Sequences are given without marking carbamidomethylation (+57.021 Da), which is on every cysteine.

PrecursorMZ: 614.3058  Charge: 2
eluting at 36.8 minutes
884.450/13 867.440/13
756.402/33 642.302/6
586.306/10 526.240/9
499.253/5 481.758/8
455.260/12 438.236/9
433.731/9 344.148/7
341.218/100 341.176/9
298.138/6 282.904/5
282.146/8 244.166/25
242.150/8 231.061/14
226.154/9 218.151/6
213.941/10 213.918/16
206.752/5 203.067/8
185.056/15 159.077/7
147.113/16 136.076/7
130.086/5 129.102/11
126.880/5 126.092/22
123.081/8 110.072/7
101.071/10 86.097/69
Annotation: 147.113 is y1, 244.166 is y2, 341.218 is y3, 455.260 is y4, 586.306 is y5, 756.402 is y6, 884.450 is y7, 231.061 is b2, 344.148 is b3, 642.302 is b5, 129.102 is y1-18, 130.086 is y1-17, 226.154 is y2-18, 438.236 is y4-17, 867.440 is y7-17, 203.067 is a2, 242.150 is int(IQ), 86.097 is imm(L/I), 101.071 is imm(Q), 126.092 is imm(K(ac)-17)
Peptide: DDIQK(+42.01)MNPPK
Certainty: confident
Other candidates: none found
Mods: acetylation on K5; Precursor error: +0.4 ppm; Matched intensity: 73%; Residues the ladder does not order: none

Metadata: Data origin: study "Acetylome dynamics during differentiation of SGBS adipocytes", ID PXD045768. Species sampled: Homo sapiens. Conditions of this sample: strain: SGBS; material: differentiating adipocytes (cells); treatment: adipogenic differentiation; extract: acetyl-lysine immunoaffinity enriched peptides. The proteins underwent trypsin digestion. Mass spectrometer: Q Exactive HF.